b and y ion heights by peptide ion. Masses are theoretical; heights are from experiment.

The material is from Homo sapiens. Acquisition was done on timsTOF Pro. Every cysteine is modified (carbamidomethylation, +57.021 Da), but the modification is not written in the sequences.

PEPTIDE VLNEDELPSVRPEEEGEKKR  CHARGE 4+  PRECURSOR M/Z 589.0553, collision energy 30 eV
- 551.280=26.6 (y9(2+))
- 629.331=24.5 (y10(2+))
- 675.357=48.9 (b12(2+))
- 770.908=100.0 (y13(2+))
- 827.450=69.0 (y14(2+))
- 891.971=36.0 (y15(2+))
- 1014.006=62.6 (y17(2+))

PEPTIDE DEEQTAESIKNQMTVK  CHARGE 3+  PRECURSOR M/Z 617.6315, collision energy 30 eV
- 245.077=71.1 (b2)
- 347.229=9.9 (y3)
- 524.795=40.5 (y9(2+))
- 606.328=47.9 (y5)
- 624.834=100.0 (y11(2+))
- 675.358=66.1 (y12(2+))
- 720.371=62.0 (y6)
- 739.388=64.5 (y13(2+))
- 803.909=82.7 (y14(2+))
- 848.466=24.0 (y7)
- 961.550=55.4 (y8)
- 1048.582=43.8 (y9)

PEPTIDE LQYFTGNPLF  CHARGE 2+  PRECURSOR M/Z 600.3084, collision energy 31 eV
- 376.223=55.4 (y3)
- 405.213=60.8 (b3)
- 552.282=48.0 (b4)
- 653.329=26.3 (b5)
- 710.351=57.4 (b6)
- 795.404=29.1 (y7)
- 824.394=100.0 (b7)
- 921.446=44.6 (b8)

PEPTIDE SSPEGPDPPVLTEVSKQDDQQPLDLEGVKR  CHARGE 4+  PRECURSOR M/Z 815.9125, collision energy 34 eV
- 401.167=45.6 (b4)
- 408.732=58.9 (y7(2+))
- 458.188=40.0 (b5)
- 459.304=31.1 (y4)
- 513.801=100.0 (y9(2+))
- 577.830=52.8 (y10(2+))
- 588.346=95.0 (y5)
- 670.268=27.8 (b7)
- 701.430=33.3 (y6)
- 767.321=39.5 (b8)
- 816.457=18.3 (y7)
- 820.916=50.5 (y14(2+))
- 864.373=25.6 (b9)
- 928.479=26.7 (y16(2+))
- 929.541=37.2 (y8)
- 978.013=62.2 (y17(2+))
- 1026.594=31.1 (y9)
- 1149.600=53.3 (y20(2+))
- 1199.135=41.7 (y21(2+))
- 1296.187=50.0 (y23(2+))
- 1353.701=32.2 (y24(2+))

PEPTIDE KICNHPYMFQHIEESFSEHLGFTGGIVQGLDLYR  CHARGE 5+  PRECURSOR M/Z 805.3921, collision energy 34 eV
- 338.182=100.0 (y2)
- 340.192=12.0 (y5(2+))
- 432.732=55.7 (y7(2+))
- 451.266=24.0 (y3)
- 457.221=85.4 (b7(2+))
- 482.267=68.4 (y8(2+))
- 516.260=39.2 (b4)
- 538.809=51.3 (y9(2+))
- 566.293=39.2 (y4)
- 567.319=24.0 (y10(2+))
- 653.319=32.9 (b5)
- 660.305=63.3 (b10(2+))
- 679.377=25.3 (y5)
- 728.834=12.0 (b11(2+))
- 736.399=82.3 (y6)
- 864.457=63.9 (y7)
- 913.435=16.5 (b7)
- 914.419=32.3 (b14(2+))
- 963.526=27.9 (y8)
- 1031.469=39.2 (b16(2+))
- 1044.475=28.5 (b8)
- 1190.653=31.6 (y11)
- 1264.578=36.1 (b20(2+))
- 1474.168=5.7 (b25(2+))

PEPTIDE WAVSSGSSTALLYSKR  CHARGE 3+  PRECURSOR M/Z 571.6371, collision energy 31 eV
- 258.124=56.3 (b2)
- 357.192=56.3 (b3)
- 390.242=100.0 (y6(2+))
- 390.246=44.4 (y3)
- 553.309=32.4 (y4)
- 591.828=57.6 (y11(2+))
- 635.344=47.0 (y12(2+))
- 666.393=68.9 (y5)
- 675.310=47.7 (b7)
- 678.859=82.1 (y13(2+))
- 728.394=67.5 (y14(2+))
- 763.912=55.6 (y15(2+))
- 779.477=58.9 (y6)
- 850.515=15.2 (y7)
- 934.427=38.4 (b10)
- 1038.594=53.7 (y9)
- 1182.648=31.1 (y11)